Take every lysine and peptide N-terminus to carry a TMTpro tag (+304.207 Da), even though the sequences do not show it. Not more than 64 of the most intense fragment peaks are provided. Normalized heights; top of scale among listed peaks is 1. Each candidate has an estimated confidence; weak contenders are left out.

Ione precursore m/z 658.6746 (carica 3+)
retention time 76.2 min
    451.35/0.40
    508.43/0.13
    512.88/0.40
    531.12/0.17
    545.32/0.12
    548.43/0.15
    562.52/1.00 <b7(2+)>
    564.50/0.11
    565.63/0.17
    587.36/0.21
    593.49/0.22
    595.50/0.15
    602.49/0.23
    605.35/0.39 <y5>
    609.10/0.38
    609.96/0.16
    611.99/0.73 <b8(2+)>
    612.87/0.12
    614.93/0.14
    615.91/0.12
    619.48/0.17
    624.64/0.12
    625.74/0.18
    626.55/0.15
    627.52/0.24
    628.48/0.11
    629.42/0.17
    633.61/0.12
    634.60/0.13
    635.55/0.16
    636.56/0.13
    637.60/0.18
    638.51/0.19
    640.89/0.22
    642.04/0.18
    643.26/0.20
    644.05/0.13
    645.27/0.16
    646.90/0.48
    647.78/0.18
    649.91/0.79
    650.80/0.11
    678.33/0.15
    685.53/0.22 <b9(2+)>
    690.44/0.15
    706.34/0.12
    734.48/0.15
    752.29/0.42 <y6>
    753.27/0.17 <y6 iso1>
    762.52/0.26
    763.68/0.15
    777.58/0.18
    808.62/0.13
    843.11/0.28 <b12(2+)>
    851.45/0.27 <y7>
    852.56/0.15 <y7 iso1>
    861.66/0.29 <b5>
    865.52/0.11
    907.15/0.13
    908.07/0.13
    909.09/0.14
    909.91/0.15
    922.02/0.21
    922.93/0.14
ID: LQSVEYVVFDEADR
Posterior probability: 90%
Modified residues: only the fixed ones; Calculated mass: 1973.0067 Da; Protein match: ATP-dependent RNA helicase DDX54 (DDX54, Q8TDD1); Protein positions: 238-251; Organism: Homo sapiens; Measured neutral mass: 1973.002 Da; Order not fixed by the main ion series: L1-E5, Y6-V7, D10-A12, D13-R14

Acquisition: Taxon: Homo sapiens. The digesting enzyme was trypsin. Spectra from Orbitrap Fusion Lumos, fragmentation method CID. Fragment m/z values are accurate only to about 0.5.